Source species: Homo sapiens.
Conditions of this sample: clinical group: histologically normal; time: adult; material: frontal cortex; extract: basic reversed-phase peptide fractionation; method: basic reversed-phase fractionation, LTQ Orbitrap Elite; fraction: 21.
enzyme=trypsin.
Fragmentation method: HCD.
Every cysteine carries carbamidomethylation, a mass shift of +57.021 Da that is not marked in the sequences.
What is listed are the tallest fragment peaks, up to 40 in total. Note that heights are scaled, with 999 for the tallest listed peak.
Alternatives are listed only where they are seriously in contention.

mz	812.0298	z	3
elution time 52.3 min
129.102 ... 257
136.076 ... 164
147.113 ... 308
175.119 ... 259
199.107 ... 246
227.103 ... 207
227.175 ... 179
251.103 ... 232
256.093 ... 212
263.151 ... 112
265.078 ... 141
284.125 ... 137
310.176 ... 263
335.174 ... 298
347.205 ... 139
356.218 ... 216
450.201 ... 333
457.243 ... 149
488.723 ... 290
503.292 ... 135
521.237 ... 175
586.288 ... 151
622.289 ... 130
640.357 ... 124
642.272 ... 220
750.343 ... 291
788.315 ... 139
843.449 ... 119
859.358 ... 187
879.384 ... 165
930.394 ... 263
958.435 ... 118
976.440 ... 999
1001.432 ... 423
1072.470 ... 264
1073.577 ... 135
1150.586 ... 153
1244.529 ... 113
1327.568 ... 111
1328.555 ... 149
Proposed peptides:
- DYSGLHDAAAAGDTLPEGATAN[Deamidated]GMK	99%
Mods: deamidation on N22 | Formula: C101H156N28O40S | Theoretical neutral mass: 2433.0754 Da | Precursor error: -3.2 ppm | Bonds covered: 14 of 24 | Measured neutral mass: 2433.068 Da | Stretches of unproven order: D1-D7, G12-D13, T14-L15, G18-A19, G23-M24
Interpreted peaks: y10 976.440, b10 1001.432, y4 450.201, y1 147.113, y3 335.174, y8 750.343, y10^2+ 488.723, b11 1072.470, b9 930.394, y1-H2O 129.102, internal PE-CO 199.107, a2 251.103, internal PE 227.103, b8 859.358, y5 521.237, y9 879.384, imm Y 136.076, b7 788.315, internal PEG 284.125, y6 622.289, y10-H2O 958.435, b13 1244.529, b14-H2O 1327.568